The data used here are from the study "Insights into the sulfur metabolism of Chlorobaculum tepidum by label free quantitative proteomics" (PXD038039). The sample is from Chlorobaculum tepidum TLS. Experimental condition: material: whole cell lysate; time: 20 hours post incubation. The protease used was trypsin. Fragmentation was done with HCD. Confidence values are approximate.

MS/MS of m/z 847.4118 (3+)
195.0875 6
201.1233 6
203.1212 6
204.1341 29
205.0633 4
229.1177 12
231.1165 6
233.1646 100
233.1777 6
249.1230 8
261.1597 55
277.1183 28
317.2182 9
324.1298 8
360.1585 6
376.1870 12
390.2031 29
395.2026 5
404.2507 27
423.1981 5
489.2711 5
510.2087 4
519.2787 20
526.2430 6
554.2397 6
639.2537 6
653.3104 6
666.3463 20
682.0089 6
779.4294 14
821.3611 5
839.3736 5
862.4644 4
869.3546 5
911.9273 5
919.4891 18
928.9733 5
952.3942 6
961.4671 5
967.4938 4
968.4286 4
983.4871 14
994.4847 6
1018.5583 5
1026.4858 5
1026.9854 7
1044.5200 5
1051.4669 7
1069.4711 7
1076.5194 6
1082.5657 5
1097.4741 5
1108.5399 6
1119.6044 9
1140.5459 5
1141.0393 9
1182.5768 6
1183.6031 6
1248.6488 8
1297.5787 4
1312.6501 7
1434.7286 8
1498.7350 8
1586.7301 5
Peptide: IFEVMVEGHWETVGM(ox)LFDSLGK (firm)
PTMs: oxidation on M15; Calculated mass: 2539.2127 Da; Error: +0.3 ppm; Bonds covered: 14 of 21; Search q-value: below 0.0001; Protein's organism: Chlorobaculum tepidum; Precursor neutral mass: 2539.214 Da; Order taken from the database: I1-F2, M5-H9, G14-M15, G21-K22
Ions assigned: 195.0875: int(GH); 201.1233: int(TV); 203.1212: int(VM-CO); 204.1341: y2; 205.0633: int(GM(ox)); 229.1177: int(EV); 231.1165: int(VM); 233.1646: a2; 249.1230: int(FE-CO); 261.1597: b2; 277.1183: int(FE); 317.2182: y3; 324.1298: int(EGH); 360.1585: int(EVM); 376.1870: int(FEV); 390.2031: b3; 404.2507: y4; 423.1981: int(VEGH); 489.2711: b4; 510.2087: int(EGHW); 519.2787: y5; 554.2397: int(HWET); 666.3463: y6; 779.4294: y7; 862.4644: y8-CH4SO; 919.4891: y9-CH4SO; 983.4871: y9; 994.4847: y18-CH4SO++; 1018.5583: y10-CH4SO; 1026.4858: y18++; 1026.9854: y18++ isotope; 1082.5657: y10; 1108.5399: y20-CH4SO++; 1119.6044: y11-CH4SO; 1140.5459: y20++; 1141.0393: y20++ isotope; 1183.6031: y11; 1248.6488: y12-CH4SO; 1312.6501: y12; 1434.7286: y13-CH4SO; 1498.7350: y13